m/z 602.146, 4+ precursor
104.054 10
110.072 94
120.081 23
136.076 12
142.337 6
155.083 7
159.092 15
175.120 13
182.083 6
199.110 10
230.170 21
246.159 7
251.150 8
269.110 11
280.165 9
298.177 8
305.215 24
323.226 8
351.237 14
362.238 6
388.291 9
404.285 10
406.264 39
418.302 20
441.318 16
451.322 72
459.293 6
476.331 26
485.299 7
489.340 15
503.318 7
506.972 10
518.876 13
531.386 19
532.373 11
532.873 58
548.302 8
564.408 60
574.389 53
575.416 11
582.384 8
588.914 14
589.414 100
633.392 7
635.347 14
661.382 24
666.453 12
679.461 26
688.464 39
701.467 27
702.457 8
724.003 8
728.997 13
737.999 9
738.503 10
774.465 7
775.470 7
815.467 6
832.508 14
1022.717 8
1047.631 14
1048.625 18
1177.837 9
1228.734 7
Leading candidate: (tmtpro)-K(tmtpro)LTLLPTVVMHLK(tmtpro) (0.98)
Modifications: a TMTpro tag on the N-terminus, a TMTpro tag on K1 and a TMTpro tag on K13
Chemical formula: C94[13C]21H200N20[15N]6O25S
Calculated mass: 2404.5425 Da
Matched intensity: 54%
Bonds covered: 9 of 12
From protein: Protein IWS1 homolog (Iws1, Q8C1D8)
Protein positions: 534-546
Species: Mus musculus
Residues whose order the peaks leave open: K1-T3, P6-T7
Marked peaks: 104.054 M immonium, 110.072 H immonium, 199.110 internal PT, 251.150 internal HL, 269.110 internal MH, 280.165 internal PTV-H2O, 298.177 internal PTV, 305.215 whole tag, 351.237 y3++, 451.322 y1, 476.331 b3++, 532.873 b4++, 564.408 y2, 589.414 b5++, 679.461 b7-H2O++, 688.464 b7++, 701.467 y3, 728.997 b8-H2O++, 737.999 b8++, 738.503 b8++ isotope, 832.508 y4

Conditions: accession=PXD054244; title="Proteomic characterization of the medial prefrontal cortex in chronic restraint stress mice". Sample species: Mus musculus. Sample details: material: medial prefrontal cortex. Digested with trypsin. Spectra were acquired on Orbitrap Fusion Lumos.